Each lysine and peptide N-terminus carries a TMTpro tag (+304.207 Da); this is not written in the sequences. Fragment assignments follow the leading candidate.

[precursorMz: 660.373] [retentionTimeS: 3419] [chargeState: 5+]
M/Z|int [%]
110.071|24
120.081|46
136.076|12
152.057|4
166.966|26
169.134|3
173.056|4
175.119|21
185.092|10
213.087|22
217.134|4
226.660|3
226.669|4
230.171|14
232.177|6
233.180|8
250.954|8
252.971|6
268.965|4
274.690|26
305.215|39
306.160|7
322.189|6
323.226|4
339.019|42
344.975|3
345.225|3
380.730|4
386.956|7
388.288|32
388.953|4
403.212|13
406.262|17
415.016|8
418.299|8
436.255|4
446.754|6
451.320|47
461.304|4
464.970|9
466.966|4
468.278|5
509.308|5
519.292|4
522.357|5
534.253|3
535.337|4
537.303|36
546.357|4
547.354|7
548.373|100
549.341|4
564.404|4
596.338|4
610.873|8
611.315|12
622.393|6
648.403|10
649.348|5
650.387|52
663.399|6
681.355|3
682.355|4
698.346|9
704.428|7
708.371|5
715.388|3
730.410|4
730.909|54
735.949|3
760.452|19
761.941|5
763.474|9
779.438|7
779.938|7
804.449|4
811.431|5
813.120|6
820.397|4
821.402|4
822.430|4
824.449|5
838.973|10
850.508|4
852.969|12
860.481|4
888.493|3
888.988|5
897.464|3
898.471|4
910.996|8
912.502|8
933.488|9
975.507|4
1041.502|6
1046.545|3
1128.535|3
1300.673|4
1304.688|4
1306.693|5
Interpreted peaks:
y1	451.320
y2	548.373
y2^2+	274.690
y3	663.399
y4	760.452
y4^2+	380.730
y8^2+	704.428
y9^2+	761.941
b1	406.262
b2	537.303
b3	650.387
b4	763.474
b5	850.508
b10^2+	730.909
b11^2+	779.438
b12^2+	852.969
b13^2+	888.493
b17^3+	813.120
b2-18	519.292
a2	509.308
a3	622.393
DG internal	173.056
SP internal	185.092
DP internal	213.087
GGK internal	547.354
PERLD internal	611.315
GGKT internal	648.403
PERLDP internal	708.371
immonium F	120.081
cleaved tag	305.215
b11^2+ isotope	779.938
b13^2+ isotope	888.988
Assignment: TMIISPERLDPFADGGKTPDPK - 99%
Modifications: only the fixed ones
Chemical formula: C129[13C]21H244N30[15N]6O43S
Intensity explained: 55%
Bonds covered: 15 of 21
Taxon: Homo sapiens
Precursor neutral mass: 3296.829 Da

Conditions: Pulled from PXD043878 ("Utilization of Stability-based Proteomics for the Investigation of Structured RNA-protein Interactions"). The specimen is from Homo sapiens. Proteolytic enzyme: trypsin. Tandem mass spectra were obtained on Orbitrap Exploris 480 by means of HCD fragmentation.